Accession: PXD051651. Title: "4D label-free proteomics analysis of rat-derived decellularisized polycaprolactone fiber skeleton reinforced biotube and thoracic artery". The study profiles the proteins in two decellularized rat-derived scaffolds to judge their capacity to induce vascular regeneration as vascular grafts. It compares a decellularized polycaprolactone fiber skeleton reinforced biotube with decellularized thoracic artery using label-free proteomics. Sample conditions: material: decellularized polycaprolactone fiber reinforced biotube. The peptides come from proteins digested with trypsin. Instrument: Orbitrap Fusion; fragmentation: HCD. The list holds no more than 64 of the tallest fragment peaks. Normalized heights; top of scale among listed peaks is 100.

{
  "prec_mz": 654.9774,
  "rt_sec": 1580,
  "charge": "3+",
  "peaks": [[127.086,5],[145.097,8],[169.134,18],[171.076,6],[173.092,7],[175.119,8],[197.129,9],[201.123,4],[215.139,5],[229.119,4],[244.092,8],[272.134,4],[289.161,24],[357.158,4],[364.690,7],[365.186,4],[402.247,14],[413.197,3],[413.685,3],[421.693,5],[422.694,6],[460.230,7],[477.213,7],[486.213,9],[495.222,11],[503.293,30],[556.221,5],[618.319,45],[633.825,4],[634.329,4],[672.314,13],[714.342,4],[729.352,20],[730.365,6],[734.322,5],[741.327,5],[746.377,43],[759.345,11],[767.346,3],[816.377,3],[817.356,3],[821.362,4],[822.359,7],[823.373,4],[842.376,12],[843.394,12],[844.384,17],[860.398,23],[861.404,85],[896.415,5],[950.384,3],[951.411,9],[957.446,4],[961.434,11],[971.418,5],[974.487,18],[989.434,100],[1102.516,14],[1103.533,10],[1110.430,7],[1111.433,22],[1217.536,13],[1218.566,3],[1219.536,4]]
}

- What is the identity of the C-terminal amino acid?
  R, that is, arginine.

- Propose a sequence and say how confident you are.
  ATMRPDSTEIDQDTINR
Confidence: very strong

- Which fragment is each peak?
  145.097 a2, 173.092 b2, 175.119 y1, 197.129 internal TI-H2O, 201.123 internal ID-CO, 215.139 internal TI, 229.119 internal ID, 244.092 internal DQ, 272.134 y2-NH3, 289.161 y2, 364.690 y6-H2O²⁺, 402.247 y3, 421.693 b8-H2O²⁺, 422.694 y7-NH3²⁺, 460.230 b4, 486.213 b9-H2O²⁺, 495.222 b9²⁺, 503.293 y4, 618.319 y5, 672.314 b6, 729.352 y6-NH3, 741.327 b7-H2O, 746.377 y6, 759.345 b7, 842.376 b8-H2O, 843.394 y7-H2O, 844.384 y7-NH3, 860.398 b8, 861.404 y7, 961.434 a9, 971.418 b9-H2O, 974.487 y8, 989.434 b9, 1102.516 b10, 1103.533 y9, 1217.536 b11

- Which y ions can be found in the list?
  y1, y2, y3, y4, y5, y6, y7, y8 and y9.

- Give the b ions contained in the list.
  b2, b4, b6, b7, b8, b9, b10 and b11.